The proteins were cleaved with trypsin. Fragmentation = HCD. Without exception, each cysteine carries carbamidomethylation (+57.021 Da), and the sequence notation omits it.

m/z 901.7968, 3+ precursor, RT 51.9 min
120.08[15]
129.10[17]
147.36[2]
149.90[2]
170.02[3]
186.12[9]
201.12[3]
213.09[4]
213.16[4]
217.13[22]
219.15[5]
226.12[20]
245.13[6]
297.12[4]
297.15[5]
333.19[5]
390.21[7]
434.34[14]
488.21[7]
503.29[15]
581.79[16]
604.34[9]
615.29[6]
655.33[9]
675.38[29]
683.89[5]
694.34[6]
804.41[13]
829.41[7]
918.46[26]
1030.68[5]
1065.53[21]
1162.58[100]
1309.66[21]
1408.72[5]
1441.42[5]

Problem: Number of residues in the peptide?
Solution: It has 26 residues.

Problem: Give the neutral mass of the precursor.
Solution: The calculation (m/z − 1.00728) × 3 returns 2702.369 Da.

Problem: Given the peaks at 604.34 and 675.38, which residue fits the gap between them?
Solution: gap=71.04; residue=alanine (A); residue mass=71.04

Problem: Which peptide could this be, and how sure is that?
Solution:
- GKAPDPQAGNFVLVFPFNEATLGASR	0.99

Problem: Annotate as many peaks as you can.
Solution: 1162.58 (y11) | 675.38 (y7) | 918.46 (y9) | 1065.53 (y10) | 1309.66 (y12) | 226.12 (b5-18^2) | 581.79 (y11^2) | 503.29 (y5) | 120.08 (b3-18^2) | 804.41 (y8) | 186.12 (b2) | 655.33 (y12^2) | 604.34 (y6) | 488.21 (int PFNE) | 390.21 (y4) | 694.34 (b7) | 615.29 (int PQAGNF) | 245.13 (y2-17) | 1408.72 (y13) | 297.15 (int PQA) | 333.19 (y3) | 213.09 (int PD) | 213.16 (int VL)

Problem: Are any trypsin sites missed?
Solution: 1, C-terminal to K2.

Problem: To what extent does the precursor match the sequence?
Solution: The m/z should be 901.8012 in theory, so the error is -4.8 ppm.

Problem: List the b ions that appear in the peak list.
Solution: b2 and b7.